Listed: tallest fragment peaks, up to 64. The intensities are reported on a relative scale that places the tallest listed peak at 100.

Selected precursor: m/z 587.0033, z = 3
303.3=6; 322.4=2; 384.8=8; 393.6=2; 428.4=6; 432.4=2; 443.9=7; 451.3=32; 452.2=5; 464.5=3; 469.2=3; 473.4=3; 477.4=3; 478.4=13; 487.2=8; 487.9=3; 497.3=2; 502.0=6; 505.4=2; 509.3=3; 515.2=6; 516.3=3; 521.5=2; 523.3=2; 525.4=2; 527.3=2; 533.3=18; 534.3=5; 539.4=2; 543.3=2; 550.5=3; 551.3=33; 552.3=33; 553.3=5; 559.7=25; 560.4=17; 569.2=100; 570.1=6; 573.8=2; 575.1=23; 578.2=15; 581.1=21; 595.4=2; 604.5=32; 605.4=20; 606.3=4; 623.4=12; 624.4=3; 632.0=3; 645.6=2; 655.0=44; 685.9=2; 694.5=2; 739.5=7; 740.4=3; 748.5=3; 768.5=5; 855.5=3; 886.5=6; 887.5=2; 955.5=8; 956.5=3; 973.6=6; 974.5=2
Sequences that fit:
#1 (tmtpro)-SFSIFSYATK(tmtpro), probability 99%
Elemental formula: C71[13C]14H129N13[15N]4O22; Calculated monoisotopic mass: 1757.9849 Da; Share of listed intensity explained: 61%; Bonds covered: 6 of 9; Neutral mass: 1757.988 Da
Ion assignments: b7²⁺ at 569.2, b9²⁺ at 655.0, y2 at 552.3, b8²⁺ at 604.5, y1 at 451.3, b7-H2O²⁺ at 559.7, p-H2O³⁺ at 581.1, b6-H2O²⁺ at 478.4, y3 at 623.4, b6²⁺ at 487.2, b6-H2O at 955.5, b4 at 739.5, b5 at 886.5, b6 at 973.6, y2 iso1 at 553.3, y1 iso1 at 452.2, y4-H2O at 768.5, y5-H2O at 855.5, b4 iso1 at 740.4, b6-H2O iso1 at 956.5, y3 iso1 at 624.4, b6 iso1 at 974.5, b5 iso1 at 887.5

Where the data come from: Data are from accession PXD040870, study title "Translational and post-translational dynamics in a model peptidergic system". The analysed material came from Rattus norvegicus. Proteome and phosphoproteome of rat supraoptic nucleus (neuronal cell bodies) and neurointermediate lobe (axonal terminals) were compared between control rats and rats water-deprived for 48 hours. Samples were TMTpro 16-plex labelled, pooled and fractionated by high pH reversed-phase chromatography before LC-MS/MS. Digest: trypsin. Spectra were acquired by CID fragmentation; the instrument was Orbitrap Fusion Lumos. MS2 resolution: low (0.5 m/z tolerance).